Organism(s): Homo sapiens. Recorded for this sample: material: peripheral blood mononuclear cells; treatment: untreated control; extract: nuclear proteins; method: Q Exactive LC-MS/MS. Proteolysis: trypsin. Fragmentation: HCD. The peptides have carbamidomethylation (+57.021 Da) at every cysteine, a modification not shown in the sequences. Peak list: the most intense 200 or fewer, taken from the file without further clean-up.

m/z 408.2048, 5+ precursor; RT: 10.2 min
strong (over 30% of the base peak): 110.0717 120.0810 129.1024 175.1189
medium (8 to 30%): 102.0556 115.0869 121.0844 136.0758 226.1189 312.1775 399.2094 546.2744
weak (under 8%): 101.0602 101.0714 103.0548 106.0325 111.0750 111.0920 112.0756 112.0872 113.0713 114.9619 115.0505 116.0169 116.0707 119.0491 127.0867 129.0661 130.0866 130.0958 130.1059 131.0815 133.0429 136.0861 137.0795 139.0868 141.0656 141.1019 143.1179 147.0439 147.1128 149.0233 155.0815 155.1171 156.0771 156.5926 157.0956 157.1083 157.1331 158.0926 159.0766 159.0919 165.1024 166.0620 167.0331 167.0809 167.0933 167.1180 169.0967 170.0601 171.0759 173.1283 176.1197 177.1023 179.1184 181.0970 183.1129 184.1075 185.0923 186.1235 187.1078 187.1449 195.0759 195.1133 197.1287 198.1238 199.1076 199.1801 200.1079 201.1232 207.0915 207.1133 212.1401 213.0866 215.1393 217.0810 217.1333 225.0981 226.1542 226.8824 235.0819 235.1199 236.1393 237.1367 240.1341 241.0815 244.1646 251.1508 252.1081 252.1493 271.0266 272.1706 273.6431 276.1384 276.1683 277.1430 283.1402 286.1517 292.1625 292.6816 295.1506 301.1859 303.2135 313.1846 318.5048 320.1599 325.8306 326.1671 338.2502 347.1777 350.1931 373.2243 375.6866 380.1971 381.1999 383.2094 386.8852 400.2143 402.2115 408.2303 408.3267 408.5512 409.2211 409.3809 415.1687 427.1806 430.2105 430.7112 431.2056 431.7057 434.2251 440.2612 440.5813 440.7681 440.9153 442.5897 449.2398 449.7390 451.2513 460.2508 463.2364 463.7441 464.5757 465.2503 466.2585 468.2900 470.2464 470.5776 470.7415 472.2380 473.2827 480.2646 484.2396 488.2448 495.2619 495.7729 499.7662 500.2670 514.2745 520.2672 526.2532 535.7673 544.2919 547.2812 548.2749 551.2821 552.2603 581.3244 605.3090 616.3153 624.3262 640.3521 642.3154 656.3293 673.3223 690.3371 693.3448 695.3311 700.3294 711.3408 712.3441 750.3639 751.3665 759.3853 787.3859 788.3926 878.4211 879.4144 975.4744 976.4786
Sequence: M(+15.99)KPFKYNHPQGFFSHR
Reliability: 0.99
Other possibilities: none in contention
Mass error: +1.8 ppm; Intensity explained: 52%; From protein: THO complex subunit 5 (THOC5, Q13769); Location: 668-683; Measured neutral mass: 2035.988 Da; Order not fixed by the main ion series: M1-K2, P3-F4, Y6-N7
Ion assignments: y1 +R at 175.1189; y2 +H at 312.1775; y2++ at 156.5926; y3 +S at 399.2094; y3++ at 200.1079; y4 +F at 546.2744; y4++ at 273.6431; y5 +F at 693.3448; y5++ at 347.1777; y6 +G at 750.3639; y6++ at 375.6866; y7 +Q at 878.4211; y8 +P at 975.4744; y8++ at 488.2448; y8+++ at 325.8306; y11++ +YNH at 695.3311; y12++ +K at 759.3853; b2 +M(+15.99)K at 276.1384; b4 +PF at 520.2672; b7++ +KYN at 463.2364; y1-H2O at 157.1083; y1-NH3 at 158.0926; y2-NH3 at 295.1506; y3-H2O at 381.1999; y7-H2O++ at 430.7112; y7-NH3++ at 431.2056; b2-CH4SO at 212.1401; int(PQ-CO) at 198.1238; int(SH) at 225.0981; int(PQ) at 226.1189; int(KP) at 226.1542; int(HP) at 235.1199; int(NH) at 252.1081; int(FK) at 276.1683; int(PQG) at 283.1402; int(KPF) at 373.2243; int(PQGF) at 430.2105; int(PFKYNH) at 787.3859; Q immonium at 101.0714; H immonium at 110.0717; R-NH3 immonium at 112.0872; F immonium at 120.0810; Y immonium at 136.0758; H immonium iso1 at 111.0750; F immonium iso1 at 121.0844; Y immonium iso1 at 137.0795; y8+++ iso1 at 326.1671; y3 iso1 at 400.2143; y7-NH3++ iso1 at 431.7057; y4 iso1 at 547.2812; y6 iso1 at 751.3665; y8 iso1 at 976.4786